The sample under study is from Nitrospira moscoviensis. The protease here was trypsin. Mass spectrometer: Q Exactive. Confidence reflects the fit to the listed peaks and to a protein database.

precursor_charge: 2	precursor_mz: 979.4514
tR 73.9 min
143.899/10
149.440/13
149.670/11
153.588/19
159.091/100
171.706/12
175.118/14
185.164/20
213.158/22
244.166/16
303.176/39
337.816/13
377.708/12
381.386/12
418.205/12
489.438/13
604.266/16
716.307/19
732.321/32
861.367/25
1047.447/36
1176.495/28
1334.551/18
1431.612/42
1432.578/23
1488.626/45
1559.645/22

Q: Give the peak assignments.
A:
m/z 175.118: y1 +R
m/z 303.176: y3 +AG
m/z 418.205: y4 +D
m/z 604.266: y6 +GE
m/z 732.321: y7 +Q
m/z 861.367: y8 +E
m/z 1047.447: y9 +W
m/z 1176.495: y10 +E
m/z 1334.551: y12 +SA
m/z 1431.612: y13 +P
m/z 716.307: y13^2
m/z 1488.626: y14 +G
m/z 1559.645: y15 +A
m/z 213.158: b2 +VL
m/z 185.164: a2
m/z 159.091: immonium W

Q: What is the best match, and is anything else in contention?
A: VLWAGPSAEWEQGEDAGR, confident, 99%

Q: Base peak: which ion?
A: The peak at m/z 159.091 is assigned to immonium W, which represents the immonium ion of tryptophan.